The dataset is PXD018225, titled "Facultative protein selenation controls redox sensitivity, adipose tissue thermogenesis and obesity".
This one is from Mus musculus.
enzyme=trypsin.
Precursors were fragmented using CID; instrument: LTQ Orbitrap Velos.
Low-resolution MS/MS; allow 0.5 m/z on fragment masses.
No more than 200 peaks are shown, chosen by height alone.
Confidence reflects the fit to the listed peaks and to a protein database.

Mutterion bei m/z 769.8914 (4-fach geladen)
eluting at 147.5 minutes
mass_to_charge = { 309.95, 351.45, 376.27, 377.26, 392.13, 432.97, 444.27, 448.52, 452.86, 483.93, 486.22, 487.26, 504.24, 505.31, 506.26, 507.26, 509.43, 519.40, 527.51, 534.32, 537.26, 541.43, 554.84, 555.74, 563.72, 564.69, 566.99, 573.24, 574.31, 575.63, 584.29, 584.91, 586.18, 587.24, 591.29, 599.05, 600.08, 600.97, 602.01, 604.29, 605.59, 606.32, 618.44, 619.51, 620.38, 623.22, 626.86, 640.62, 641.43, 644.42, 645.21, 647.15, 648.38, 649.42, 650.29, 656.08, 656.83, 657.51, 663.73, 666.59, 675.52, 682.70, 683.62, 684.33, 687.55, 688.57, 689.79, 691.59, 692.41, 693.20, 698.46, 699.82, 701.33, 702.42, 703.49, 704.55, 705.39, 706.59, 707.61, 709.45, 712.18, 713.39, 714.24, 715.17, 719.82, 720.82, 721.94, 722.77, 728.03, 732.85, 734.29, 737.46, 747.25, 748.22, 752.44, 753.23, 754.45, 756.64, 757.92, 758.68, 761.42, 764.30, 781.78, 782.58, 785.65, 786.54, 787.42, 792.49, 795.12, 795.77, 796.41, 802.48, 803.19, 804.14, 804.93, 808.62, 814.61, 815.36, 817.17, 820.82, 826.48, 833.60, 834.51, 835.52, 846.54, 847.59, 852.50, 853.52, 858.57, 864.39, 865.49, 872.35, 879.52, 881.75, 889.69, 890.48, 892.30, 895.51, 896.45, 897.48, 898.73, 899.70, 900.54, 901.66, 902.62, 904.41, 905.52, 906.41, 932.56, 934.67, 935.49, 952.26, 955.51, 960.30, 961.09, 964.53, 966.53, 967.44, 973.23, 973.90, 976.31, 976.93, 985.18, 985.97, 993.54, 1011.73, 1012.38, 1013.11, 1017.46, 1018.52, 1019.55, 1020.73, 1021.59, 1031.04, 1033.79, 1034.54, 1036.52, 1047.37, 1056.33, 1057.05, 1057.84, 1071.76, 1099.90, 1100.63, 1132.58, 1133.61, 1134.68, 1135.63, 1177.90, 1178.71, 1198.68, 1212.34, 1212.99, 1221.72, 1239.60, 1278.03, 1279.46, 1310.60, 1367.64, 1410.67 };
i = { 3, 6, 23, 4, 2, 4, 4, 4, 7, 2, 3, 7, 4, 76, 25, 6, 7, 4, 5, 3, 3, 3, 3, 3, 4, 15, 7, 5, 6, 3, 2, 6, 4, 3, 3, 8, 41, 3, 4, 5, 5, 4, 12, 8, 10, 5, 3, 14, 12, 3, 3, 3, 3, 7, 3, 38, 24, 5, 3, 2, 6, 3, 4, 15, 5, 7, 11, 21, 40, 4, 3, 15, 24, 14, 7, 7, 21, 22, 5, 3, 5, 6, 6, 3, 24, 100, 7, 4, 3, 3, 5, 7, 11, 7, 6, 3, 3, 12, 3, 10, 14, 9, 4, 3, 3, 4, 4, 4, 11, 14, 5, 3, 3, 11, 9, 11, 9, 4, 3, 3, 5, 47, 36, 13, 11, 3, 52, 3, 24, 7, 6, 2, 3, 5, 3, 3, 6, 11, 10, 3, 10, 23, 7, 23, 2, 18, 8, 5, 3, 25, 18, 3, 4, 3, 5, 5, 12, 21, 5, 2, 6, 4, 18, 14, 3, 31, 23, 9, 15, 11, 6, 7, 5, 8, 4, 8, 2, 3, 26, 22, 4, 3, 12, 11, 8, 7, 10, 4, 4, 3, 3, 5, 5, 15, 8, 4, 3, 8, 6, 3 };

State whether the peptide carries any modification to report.
Yes, the peptide has a TMT 6/10/11-plex tag on the N-terminus, N-ethylmaleimide on C2 and a TMT 6/10/11-plex tag on K23.

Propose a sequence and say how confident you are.
  (tmt)-LC(nem)YVALDFEQEMATAASSSSLEK(tmt), secure

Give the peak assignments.
376.27,y1+ +K(tmt)
505.31,y2+ +E
618.44,y3+ +L
705.39,y4+ +S
792.49,y5+ +S
879.52,y6+ +S
966.53,y7+ +S
706.59,y12++
899.70,y15++ +EQE
734.29,b3+ +(tmt)-LC(nem)Y
904.41,b5+ +VA
1017.46,b6+ +L
1132.58,b7+ +D
934.67,b13++
985.18,b14++ +T
1056.33,b16++ +AA
1099.90,b17++ +S
1011.73,b15-H2O++
833.60,b11++ or b4+
377.26,y1+ 13C
506.26,y2+ 13C
905.52,b5+ 13C
1018.52,b6+ 13C
1133.61,b7+ 13C